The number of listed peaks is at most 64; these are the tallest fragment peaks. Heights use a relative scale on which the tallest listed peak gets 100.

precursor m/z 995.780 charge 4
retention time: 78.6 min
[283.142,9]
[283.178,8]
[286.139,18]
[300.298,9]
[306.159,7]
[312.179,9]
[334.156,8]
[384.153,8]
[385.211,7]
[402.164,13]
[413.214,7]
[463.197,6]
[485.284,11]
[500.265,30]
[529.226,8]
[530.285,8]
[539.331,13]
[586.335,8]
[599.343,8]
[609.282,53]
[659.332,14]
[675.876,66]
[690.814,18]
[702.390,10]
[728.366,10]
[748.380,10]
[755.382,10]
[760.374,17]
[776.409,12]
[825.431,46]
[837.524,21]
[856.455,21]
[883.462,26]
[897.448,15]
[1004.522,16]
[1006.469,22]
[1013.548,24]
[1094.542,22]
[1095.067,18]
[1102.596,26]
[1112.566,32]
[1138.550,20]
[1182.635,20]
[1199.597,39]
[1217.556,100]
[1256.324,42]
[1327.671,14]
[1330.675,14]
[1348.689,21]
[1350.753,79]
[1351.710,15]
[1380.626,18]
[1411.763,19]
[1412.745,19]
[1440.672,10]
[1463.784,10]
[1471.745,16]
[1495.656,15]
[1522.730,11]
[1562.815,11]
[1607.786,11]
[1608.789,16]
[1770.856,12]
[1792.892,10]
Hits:
* TIPSTQDLLSPNRGELQGVPQSHILVSSLSPEVPPMR (0.90)
Modified residues: none | Molecular formula: C173H287N49O56S | Bond coverage: 10 of 36 | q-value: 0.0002 | Protein match: Ras association domain-containing protein 7 (Rassf7, Q9DD19) | Organism: Mus musculus | Precursor neutral mass: 3979.091 Da
Peak assignments:
y7: 825.431
y11: 1199.597
y10: 1112.566
b5: 500.265
y10-H2O: 1094.542
y25-NH3^2+: 1348.689
b8: 856.455
y13: 1411.763
int. PST: 286.139
y28^3+: 1004.522
y29^2+: 1562.815
y6: 728.366
y5: 599.343
y2: 306.159
y7^2+: 413.214

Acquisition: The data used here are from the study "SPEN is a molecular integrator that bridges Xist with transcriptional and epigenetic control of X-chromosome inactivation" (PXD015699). The sample was sourced from Mus musculus. The study asks how the Xist-binding protein SPEN mediates gene silencing during X-chromosome loss of activity in mouse embryos and embryonic stem cells. Proteomics after GFP-trap pull-down from nuclear extracts was used to identify protein partners of SPEN's SPOC domain. Sample conditions: material: nuclear extract; extract: GFP-trap immunoprecipitate. The protein sample was treated with trypsin for digestion. Instrument and fragmentation method: Q Exactive HF-X, HCD.